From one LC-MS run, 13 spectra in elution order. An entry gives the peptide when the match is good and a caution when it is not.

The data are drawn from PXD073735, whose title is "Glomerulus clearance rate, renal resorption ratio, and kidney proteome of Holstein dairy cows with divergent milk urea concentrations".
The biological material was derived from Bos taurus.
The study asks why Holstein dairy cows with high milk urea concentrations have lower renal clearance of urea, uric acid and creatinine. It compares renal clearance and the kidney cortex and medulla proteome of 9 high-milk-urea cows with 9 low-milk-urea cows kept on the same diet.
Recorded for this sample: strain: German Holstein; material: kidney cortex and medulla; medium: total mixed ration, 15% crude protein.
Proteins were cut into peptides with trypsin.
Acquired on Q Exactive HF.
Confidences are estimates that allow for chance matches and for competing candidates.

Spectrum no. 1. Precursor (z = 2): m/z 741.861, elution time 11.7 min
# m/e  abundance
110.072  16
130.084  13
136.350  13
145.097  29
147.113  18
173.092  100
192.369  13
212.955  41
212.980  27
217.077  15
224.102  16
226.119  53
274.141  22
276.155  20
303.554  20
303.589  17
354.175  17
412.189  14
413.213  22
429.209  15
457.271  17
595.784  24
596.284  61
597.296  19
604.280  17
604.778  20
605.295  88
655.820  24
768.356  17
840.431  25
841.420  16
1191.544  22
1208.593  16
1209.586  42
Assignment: TATP(+15.99)QQAQEVHEK - very low; or TATPQQAQEVH(+15.99)EK - very low
Too few site-determining ions to place the modification firmly.
Precursor neutral mass: 1481.707 Da
Peak identities (top candidate):
- b2, 173.092
- y10(2+), 605.295
- y10-H2O(2+), 596.284
- y10, 1209.586
- a2, 145.097
- y7, 840.431
- b11-NH3(2+), 595.784
- y11(2+), 655.820
- b3, 274.141
- y3, 413.213
- b11(2+) iso1, 604.778
- y2, 276.155
- y1, 147.113
- b11(2+), 604.280
- imm. H, 110.072
- y1-NH3, 130.084

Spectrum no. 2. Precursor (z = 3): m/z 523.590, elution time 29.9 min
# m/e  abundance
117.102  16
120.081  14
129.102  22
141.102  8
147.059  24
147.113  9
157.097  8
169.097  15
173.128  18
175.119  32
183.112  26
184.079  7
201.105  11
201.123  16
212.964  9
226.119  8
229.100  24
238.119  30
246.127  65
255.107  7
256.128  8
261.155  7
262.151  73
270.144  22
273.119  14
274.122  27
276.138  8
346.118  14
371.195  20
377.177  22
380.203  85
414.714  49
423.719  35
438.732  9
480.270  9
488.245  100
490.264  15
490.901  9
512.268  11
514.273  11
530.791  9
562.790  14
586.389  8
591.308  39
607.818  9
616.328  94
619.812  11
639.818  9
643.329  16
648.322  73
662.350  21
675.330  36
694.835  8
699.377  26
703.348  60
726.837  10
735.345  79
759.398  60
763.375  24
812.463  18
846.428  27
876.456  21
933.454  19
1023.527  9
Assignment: VC(+71.04)GNTFLM(+15.99)KPSER - very high
Elemental formula: C66H109N19O21S2
Bond coverage: 9 of 12
Protein's organism: Bos taurus
Precursor neutral mass: 1567.748 Da
Peak identities:
- y4, 488.245
- y12(2+), 735.345
- y11(2+), 648.322
- a2, 246.127
- y12-CH4SO(2+), 703.348
- y1, 175.119
- b2, 274.122
- y6-CH4SO, 699.377
- y6, 763.375
- y7, 876.456
- y7-CH4SO, 812.463
- y9(2+), 562.790
- internal C(+71.04)GN, 346.118
- internal GNT, 273.119
- imm. F, 120.081
- y10(2+), 619.812
- y8(2+), 512.268
- y12-NH3(2+), 726.837
- y9-CH4SO(2+), 530.791
- y8-CH4SO(2+), 480.270
- y8, 1023.527
- y7(2+), 438.732
- internal GNT-H2O, 255.107

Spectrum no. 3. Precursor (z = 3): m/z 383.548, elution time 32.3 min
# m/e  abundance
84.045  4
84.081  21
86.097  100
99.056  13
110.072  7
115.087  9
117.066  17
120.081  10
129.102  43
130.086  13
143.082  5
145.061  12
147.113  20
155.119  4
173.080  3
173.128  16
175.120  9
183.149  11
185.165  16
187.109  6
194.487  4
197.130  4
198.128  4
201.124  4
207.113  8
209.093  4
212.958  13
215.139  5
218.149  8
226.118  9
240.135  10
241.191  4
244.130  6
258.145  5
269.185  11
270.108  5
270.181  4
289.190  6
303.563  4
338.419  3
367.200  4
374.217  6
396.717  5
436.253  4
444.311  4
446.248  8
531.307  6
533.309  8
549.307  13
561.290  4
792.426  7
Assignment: GSLVDKP(+15.99)FAAK - moderate
Precursor neutral mass: 1147.622 Da
Peak identities:
- imm. L/I, 86.097
- y1-H2O, 129.102
- imm. K-NH3, 84.081
- y1, 147.113
- a2, 117.066
- y5, 549.307
- y1-NH3, 130.086
- b2, 145.061
- imm. F, 120.081
- b3-H2O, 240.135
- internal AA-CO, 115.087
- y2, 218.149
- y8(2+), 446.248
- y7, 792.426
- y3, 289.190
- internal DK, 244.130
- internal AA, 143.082
- b3, 258.145
- y7(2+), 396.717
- y2-NH3, 201.124
- y4, 436.253

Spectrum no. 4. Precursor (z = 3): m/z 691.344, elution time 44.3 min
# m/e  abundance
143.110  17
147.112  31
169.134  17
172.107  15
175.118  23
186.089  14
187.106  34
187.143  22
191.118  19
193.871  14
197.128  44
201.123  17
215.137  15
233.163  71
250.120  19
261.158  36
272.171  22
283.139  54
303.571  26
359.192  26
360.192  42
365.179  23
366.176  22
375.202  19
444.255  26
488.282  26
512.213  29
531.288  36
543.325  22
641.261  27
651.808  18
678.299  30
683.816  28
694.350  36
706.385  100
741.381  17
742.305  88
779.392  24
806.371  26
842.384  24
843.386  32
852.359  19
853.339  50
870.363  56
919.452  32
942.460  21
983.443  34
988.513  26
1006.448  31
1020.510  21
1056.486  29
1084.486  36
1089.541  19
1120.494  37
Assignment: FAKPVYPGQTLQTEM(+15.99)W(+31.99)K - high
Elemental formula: C95H142N22O28S
Bond coverage: 11 of 16
Precursor neutral mass: 2071.010 Da
Peak identities:
- b6, 706.385
- y5, 742.305
- y6, 870.363
- internal PGQ, 283.139
- y6-NH3, 853.339
- internal PV, 197.128
- internal PVY, 360.192
- y8, 1084.486
- y7, 983.443
- y7-CH4SO, 919.452
- y1, 147.112
- y3, 512.213
- y11(2+), 683.816
- y4, 641.261
- y13-NH3(2+), 806.371
- b4, 444.255
- internal KPVY, 488.282
- b9, 988.513
- y2, 365.179
- b5, 543.325
- internal TL-CO, 187.143
- b5(2+), 272.171
- a2, 191.118
- y6-H2O, 852.359
- internal PV-CO, 169.134
- internal TL, 215.137

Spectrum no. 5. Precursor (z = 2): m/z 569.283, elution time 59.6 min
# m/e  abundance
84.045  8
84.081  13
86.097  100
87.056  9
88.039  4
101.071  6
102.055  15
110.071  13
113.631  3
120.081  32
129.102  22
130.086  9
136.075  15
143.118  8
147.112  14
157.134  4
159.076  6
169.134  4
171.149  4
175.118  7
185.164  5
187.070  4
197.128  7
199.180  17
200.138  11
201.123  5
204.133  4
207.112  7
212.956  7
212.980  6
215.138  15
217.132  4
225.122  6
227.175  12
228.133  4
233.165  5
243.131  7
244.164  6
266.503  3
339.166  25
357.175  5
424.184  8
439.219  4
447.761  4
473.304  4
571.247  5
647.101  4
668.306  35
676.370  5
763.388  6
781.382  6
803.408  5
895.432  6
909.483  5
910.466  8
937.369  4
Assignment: ELNLPFGGM(+31.99)K - high
Elemental formula: C50H80N12O16S
Bond coverage: 6 of 9
Protein's organism: Bos taurus
Precursor neutral mass: 1136.551 Da
Peak identities:
- imm. L/I, 86.097
- y6, 668.306
- imm. F, 120.081
- b3-H2O, 339.166
- y1-H2O, 129.102
- a2, 215.138
- a1, 102.055
- y1, 147.112
- imm. K-NH3, 84.081
- internal LN-CO, 200.138
- y1-NH3, 130.086
- imm. N, 87.056
- imm. E-H2O, 84.045
- y4, 424.184
- b2, 243.131
- b2-H2O, 225.122
- y8, 895.432
- y7, 781.382
- b3, 357.175
- y5, 571.247
- internal LN, 228.133

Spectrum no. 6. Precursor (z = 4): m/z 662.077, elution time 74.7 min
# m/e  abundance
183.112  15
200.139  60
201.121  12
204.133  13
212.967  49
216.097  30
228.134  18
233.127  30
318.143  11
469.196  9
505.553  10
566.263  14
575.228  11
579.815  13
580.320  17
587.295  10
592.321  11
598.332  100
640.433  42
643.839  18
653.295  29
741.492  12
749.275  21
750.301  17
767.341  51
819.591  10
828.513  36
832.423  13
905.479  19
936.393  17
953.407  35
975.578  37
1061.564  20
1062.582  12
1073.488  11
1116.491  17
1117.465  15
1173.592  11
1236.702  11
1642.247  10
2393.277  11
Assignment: NIIAHAPNLDNIELYWNSYNNR via the M+1 peak - high
Elemental formula: C118H174N34O36
Bond coverage: 8 of 21
Protein's organism: Bos taurus
Precursor neutral mass: 2644.279 Da (M+1 peak)
Peak identities:
- a2, 200.139
- y6, 767.341
- y7, 953.407
- y5, 653.295
- b2, 228.134
- b12(2+), 643.839
- y8, 1116.491
- y6-NH3, 750.301
- y7-NH3, 936.393
- y4, 566.263
- b11, 1173.592
- y5-H2O(2+), 318.143
- b11(2+), 587.295

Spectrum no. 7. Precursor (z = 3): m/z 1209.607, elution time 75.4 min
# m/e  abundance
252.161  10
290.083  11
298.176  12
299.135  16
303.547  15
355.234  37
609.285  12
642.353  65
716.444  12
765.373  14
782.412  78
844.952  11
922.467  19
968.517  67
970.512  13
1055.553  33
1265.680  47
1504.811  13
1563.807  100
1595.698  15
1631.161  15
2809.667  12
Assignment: QLLLPSEEDSGAGPPLEGDGVPGGSPLSPTQPQEIR via the M+2 peak - low
Precursor neutral mass: 3625.799 Da (M+2 peak)
Peak identities:
- y15, 1563.807
- y15(2+), 782.412
- y8, 968.517
- y5, 642.353
- y11, 1265.680
- b3, 355.234
- y9, 1055.553
- internal PGGS, 299.135
- internal PPLEGD, 609.285
- internal LPS, 298.176

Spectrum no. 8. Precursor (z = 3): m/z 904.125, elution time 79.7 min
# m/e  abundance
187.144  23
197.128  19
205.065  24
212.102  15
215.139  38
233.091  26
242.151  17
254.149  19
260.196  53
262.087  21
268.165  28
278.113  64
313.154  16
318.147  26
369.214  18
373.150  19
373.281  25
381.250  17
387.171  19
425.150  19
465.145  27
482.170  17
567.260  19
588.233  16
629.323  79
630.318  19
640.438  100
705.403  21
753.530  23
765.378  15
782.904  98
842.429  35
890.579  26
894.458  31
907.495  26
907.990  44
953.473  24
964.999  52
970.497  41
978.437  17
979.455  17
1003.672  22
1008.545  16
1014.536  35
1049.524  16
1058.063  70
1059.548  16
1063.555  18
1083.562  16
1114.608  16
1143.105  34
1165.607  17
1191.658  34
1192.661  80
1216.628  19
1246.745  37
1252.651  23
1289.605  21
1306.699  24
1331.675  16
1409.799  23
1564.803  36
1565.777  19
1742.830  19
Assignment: YNM(+15.99)GLSVDFEQYNELHLPAVILK via the M+1 peak - very high
Elemental formula: C124H189N29O37S
Bond coverage: 15 of 22
Protein's organism: Bos taurus
Precursor neutral mass: 2709.353 Da (M+1 peak)
Peak identities:
- y6, 640.438
- y18(2+), 1058.063
- b2, 278.113
- y2, 260.196
- y16(2+), 964.999
- y15(2+) iso1, 907.990
- y11, 1246.745
- y17(2+), 1014.536
- y20(2+), 1143.105
- internal PAV, 268.165
- b4-NH3, 465.145
- internal M(+15.99)GL, 318.147
- y8, 890.579
- y15(2+), 907.495
- y3, 373.281
- y12, 1409.799
- y3(2+), 187.144
- y7, 753.530
- y9, 1003.672
- y12(2+), 705.403
- y21(2+), 1216.628
- b3, 425.150
- internal LPAV, 381.250
- b9-CH4SO, 979.455
- b4, 482.170
- y19(2+), 1114.608

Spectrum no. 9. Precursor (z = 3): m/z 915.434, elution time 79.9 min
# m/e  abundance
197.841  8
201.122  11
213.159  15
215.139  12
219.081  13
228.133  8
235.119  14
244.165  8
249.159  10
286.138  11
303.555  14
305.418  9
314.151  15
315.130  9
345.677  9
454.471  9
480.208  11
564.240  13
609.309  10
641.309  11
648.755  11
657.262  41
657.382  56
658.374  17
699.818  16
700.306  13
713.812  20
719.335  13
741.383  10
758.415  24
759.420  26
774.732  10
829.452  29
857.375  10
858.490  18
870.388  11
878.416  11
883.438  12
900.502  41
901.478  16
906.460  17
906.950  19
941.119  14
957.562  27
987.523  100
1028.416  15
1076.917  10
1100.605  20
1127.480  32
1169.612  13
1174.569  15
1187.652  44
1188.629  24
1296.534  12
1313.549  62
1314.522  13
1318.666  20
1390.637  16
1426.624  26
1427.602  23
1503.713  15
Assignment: N(+0.98)GANEGFHEAVGEIMSLSAATPHYLK - moderate; or NGAN(+0.98)EGFHEAVGEIMSLSAATPHYLK - very low
Too few site-determining ions to place the modification firmly.
Precursor neutral mass: 2743.280 Da
Peak identities (top candidate):
- y9, 987.523
- b13, 1313.549
- y5, 657.382
- y11, 1187.652
- b13(2+), 657.262
- y8, 900.502
- b11, 1127.480
- y7, 829.452
- b14, 1426.624
- y6, 758.415
- b14(2+), 713.812
- y12, 1318.666
- y10, 1100.605
- b10, 1028.416
- internal PH, 235.119
- b11(2+), 564.240
- y11-H2O, 1169.612
- internal MS, 219.081
- b13-NH3, 1296.534
- b17-H2O(2+), 870.388
- internal SL, 201.122
- b13-NH3(2+), 648.755
- internal VGE, 286.138
- y6-NH3, 741.383
- internal ANE, 315.130
- internal AVG, 228.133

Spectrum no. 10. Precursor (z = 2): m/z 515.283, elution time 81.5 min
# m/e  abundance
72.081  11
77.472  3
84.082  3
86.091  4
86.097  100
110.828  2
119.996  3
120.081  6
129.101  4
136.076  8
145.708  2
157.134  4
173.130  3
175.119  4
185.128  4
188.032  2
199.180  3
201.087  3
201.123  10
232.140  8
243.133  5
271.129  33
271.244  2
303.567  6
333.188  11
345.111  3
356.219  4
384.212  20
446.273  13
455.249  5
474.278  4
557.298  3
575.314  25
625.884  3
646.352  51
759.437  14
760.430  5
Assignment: (+27.99)-EILAELTGR - high
Elemental formula: C44H76N12O16
Bond coverage: 7 of 8
Protein's organism: Bos taurus
Precursor neutral mass: 1028.551 Da
Peak identities:
- imm. L/I, 86.097
- y6, 646.352
- b2, 271.129
- y5, 575.314
- b3, 384.212
- y7, 759.437
- y4, 446.273
- y3, 333.188
- y2, 232.140
- b4, 455.249
- a2, 243.133
- internal LA, 185.128
- y1, 175.119
- internal LA-CO, 157.134
- a3, 356.219
- internal AE, 201.087

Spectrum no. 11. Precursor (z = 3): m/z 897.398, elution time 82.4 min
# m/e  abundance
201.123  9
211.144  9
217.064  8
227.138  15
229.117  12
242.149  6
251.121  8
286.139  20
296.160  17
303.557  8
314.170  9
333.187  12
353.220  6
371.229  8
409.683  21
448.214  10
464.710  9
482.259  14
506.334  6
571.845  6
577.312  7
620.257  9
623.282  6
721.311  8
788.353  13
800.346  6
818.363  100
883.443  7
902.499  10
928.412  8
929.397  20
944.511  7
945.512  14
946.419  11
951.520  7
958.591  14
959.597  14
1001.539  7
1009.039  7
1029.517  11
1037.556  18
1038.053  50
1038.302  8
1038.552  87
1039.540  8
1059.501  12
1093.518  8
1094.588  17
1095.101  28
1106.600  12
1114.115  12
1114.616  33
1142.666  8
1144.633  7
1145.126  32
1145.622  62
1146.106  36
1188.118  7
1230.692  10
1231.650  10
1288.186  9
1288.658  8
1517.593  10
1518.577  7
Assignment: MFSSGIDLMDM(+15.99)ASDLLQPTGDDSAR via the M+1 peak - low; or MFSSGIDLM(+15.99)DMASDLLQPTGDDSAR via the M+1 peak - low
Too few site-determining ions to place the modification firmly.
Protein's organism: Bos taurus
Precursor neutral mass: 2689.172 Da (M+1 peak)
Peak identities (top candidate):
- y8, 818.363
- y8(2+), 409.683
- internal GID, 286.139
- y9-NH3, 929.397
- y15-NH3(2+), 788.353
- y10, 1059.501
- y3, 333.187
- y9, 946.419
- y4, 448.214
- b14, 1517.593
- y6, 620.257
- y9-H2O(2+), 464.710
- a2, 251.121
- y7, 721.311
- y9-H2O, 928.412
- b6, 623.282
- y8-H2O, 800.346

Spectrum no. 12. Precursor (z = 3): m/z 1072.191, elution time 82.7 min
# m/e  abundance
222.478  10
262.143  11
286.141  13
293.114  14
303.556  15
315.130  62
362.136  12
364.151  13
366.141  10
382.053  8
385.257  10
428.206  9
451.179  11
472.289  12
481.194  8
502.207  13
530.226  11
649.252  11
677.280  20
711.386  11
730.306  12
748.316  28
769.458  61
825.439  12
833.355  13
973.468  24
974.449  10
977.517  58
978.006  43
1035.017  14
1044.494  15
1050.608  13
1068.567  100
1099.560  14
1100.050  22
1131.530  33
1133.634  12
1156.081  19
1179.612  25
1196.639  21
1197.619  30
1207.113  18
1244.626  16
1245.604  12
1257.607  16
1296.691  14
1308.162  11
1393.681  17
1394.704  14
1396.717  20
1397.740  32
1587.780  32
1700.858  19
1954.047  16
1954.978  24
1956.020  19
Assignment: AQDLGDTTTLEDPGVITEILSAYQEYKDK via the M+1 peak - high
Elemental formula: C140H221N33O53
Bond coverage: 13 of 28
Precursor neutral mass: 3213.551 Da (M+1 peak)
Peak identities:
- b3, 315.130
- y17(2+), 977.517
- y9, 1131.530
- y13, 1587.780
- y21-H2O(2+), 1197.619
- y7, 973.468
- y14, 1700.858
- y20(2+), 1156.081
- y25(2+), 1393.681
- y17, 1954.047
- y10, 1244.626
- y8, 1044.494
- y18(2+), 1035.017
- y19(2+), 1099.560
- internal DLG, 286.141
- y2, 262.143
- b4, 428.206

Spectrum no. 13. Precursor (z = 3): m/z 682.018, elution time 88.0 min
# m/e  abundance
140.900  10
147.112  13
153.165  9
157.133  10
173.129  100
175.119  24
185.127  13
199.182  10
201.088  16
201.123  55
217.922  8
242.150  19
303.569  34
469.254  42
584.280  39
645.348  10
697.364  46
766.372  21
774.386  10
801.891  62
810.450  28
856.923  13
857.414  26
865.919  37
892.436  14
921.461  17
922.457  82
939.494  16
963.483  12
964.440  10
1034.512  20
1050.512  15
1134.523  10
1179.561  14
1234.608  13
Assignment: TVIQAEIDAAAELIDFFR, carrying a sodium ion in place of a proton (+21.982 Da) at an undetermined site - high
Protein's organism: Bos taurus
Precursor neutral mass: 2043.032 Da
Peak identities:
- a2, 173.129
- y16(2+), 922.457
- y14(2+), 801.891
- b2, 201.123
- y5, 697.364
- y3, 469.254
- y4, 584.280
- y15(2+), 865.919
- y6, 810.450
- y15-NH3(2+), 857.414
- y1, 175.119
- y13(2+), 766.372
- b10, 1034.512
- internal IQ, 242.150
- internal AE, 201.088
- y7, 939.494
- b8, 892.436
- y15-H2O(2+), 856.923
- b9, 963.483